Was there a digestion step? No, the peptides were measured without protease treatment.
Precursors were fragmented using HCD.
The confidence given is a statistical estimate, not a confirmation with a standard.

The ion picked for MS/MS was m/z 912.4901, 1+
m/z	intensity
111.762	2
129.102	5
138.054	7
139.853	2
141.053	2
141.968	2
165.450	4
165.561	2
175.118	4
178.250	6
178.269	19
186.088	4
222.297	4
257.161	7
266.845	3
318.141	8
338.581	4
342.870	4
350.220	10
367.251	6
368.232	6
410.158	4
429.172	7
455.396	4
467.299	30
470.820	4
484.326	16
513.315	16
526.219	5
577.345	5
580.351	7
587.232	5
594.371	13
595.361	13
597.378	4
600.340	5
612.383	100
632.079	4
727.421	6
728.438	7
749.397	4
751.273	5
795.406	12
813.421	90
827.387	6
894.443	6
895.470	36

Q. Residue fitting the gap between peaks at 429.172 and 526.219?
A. Subtraction gives 97.047, which matches the residue mass of proline (P) (97.053).

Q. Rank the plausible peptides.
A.
  NADQPLRV (0.99)

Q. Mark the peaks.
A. b2 at 186.088; b4 at 429.172; y4-NH3 at 467.299; y4 at 484.326; b5 at 526.219; y5-NH3 at 595.361; y5 at 612.383; y6 at 727.421; b7 at 795.406; parent-NH3 at 895.470